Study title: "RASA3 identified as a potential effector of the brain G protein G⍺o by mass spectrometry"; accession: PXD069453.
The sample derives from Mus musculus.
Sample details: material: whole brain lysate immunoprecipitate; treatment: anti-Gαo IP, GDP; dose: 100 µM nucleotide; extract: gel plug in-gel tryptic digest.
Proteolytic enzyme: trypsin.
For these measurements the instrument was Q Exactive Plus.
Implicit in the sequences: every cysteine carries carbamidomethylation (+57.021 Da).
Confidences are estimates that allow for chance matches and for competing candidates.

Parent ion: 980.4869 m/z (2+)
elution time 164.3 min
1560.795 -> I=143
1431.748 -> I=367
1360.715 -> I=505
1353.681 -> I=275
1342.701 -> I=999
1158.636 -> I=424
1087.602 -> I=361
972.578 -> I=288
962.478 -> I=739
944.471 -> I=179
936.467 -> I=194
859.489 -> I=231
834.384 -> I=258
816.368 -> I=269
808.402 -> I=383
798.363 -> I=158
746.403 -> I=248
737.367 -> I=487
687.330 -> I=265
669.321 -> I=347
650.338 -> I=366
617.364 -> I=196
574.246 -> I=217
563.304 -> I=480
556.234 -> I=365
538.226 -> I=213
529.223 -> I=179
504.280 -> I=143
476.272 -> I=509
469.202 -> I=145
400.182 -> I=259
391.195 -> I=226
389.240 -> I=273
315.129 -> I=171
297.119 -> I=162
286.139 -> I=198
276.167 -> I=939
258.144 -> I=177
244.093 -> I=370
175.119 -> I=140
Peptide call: DGLNEAW[Oxidation]ADLLELIDTR (confidence 0.90)
Theoretical neutral mass: 1958.9585 Da
Error: +0.4 ppm
Cleavages seen: 14 of 16
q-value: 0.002
Protein: Spectrin beta chain, non-erythrocytic 1 (Sptbn1, Q62261)
Location: 1781-1797
Protein's organism: Mus musculus
Neutral mass: 1958.959 Da
Order not fixed by the main ion series: D1-L3
Annotated peaks:
ion	m/z
y1	175.119
y2	276.167
y3	391.195
y4	504.280
y5	617.364
y6	746.403
y7	859.489
y8	972.578
y9	1087.602
y10	1158.636
y11	1360.715
y12	1431.748
y13	1560.795
b3	286.139
b4	400.182
b5	529.223
y11-H2O	1342.701
a3	258.144
internal NE	244.093
internal NEA-H2O	297.119
internal NEA	315.129